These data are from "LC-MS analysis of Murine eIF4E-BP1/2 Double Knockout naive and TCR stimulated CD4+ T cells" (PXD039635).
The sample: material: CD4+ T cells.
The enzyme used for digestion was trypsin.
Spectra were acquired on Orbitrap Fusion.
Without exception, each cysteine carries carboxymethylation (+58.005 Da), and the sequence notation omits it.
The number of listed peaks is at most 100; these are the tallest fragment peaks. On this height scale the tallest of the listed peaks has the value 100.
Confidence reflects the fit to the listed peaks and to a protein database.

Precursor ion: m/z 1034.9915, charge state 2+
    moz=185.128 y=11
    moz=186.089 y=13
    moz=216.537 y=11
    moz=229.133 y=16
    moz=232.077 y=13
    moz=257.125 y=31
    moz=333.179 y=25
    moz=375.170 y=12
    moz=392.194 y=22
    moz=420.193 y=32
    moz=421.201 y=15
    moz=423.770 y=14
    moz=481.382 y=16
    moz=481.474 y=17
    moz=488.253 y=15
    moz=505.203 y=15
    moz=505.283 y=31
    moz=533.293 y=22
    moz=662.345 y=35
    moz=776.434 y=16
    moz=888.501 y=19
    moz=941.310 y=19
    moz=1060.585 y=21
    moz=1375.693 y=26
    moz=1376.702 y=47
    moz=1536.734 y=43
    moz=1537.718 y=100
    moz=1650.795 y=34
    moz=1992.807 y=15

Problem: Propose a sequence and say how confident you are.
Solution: GAGAYICGEETALIESIEGK
How sure: confident

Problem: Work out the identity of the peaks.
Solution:
333.18 y3
533.29 y5
662.35 y6
888.50 y8
1060.59 y10
1375.69 y13
1536.73 y14
186.09 b3
257.13 b4
420.19 b5
392.19 a5